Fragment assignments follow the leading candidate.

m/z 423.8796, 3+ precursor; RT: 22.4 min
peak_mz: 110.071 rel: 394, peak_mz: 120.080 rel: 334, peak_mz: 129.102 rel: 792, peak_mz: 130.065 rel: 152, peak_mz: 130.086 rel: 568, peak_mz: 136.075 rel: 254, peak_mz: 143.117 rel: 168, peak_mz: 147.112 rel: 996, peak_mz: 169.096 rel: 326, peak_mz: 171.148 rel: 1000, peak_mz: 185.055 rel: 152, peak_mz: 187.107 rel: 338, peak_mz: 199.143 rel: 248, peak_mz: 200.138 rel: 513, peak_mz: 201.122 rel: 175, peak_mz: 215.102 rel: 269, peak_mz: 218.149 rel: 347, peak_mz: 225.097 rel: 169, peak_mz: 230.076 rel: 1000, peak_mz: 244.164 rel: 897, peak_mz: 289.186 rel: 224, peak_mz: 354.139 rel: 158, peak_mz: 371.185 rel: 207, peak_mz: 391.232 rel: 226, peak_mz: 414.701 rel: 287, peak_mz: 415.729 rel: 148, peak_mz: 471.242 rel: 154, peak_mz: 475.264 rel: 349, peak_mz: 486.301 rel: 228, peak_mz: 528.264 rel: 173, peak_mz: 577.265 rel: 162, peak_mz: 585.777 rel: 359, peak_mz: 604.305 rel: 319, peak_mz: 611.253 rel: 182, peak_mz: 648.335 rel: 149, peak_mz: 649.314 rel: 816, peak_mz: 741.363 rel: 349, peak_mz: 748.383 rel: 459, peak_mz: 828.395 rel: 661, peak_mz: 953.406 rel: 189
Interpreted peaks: immonium H (110.071); y1-H2O (129.102); y1-NH3 (130.086); y1 (147.112); a2 (187.107); y2-H2O (200.138); y2-NH3 (201.122); b2 (215.102); y2 (218.149); int SH (225.097); int DN (230.076); y3 (289.186); int SHE (354.139); y6^2 (371.185); y7^2 (414.701); y8^2 (471.242); y4 (475.264); y9^2 (528.264); y10-NH3^2 (577.265); y10^2 (585.777); y5 (604.305); y6 (741.363); y7 (828.395)
Best match: VDNLSHEWAAK [99%]
Molecular formula: C56H84N16O18
Precursor error: +1.6 ppm
Bond coverage: 10 of 10
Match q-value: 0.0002
Protein: Citrate synthase (LOC116294454, A0A6P8HZ75)
Location: 142-152
Precursor neutral mass: 1268.617 Da
Specificity: one end was not made by the enzyme
Order taken from the database: none

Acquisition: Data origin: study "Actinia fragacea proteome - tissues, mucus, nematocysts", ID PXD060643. Sample source (organism): Actinia fragacea. Sample details: extract: SDT buffer protein extract, trypsin digest. Enzyme used for proteolysis: trypsin. Acquisition was done on Q Exactive HF.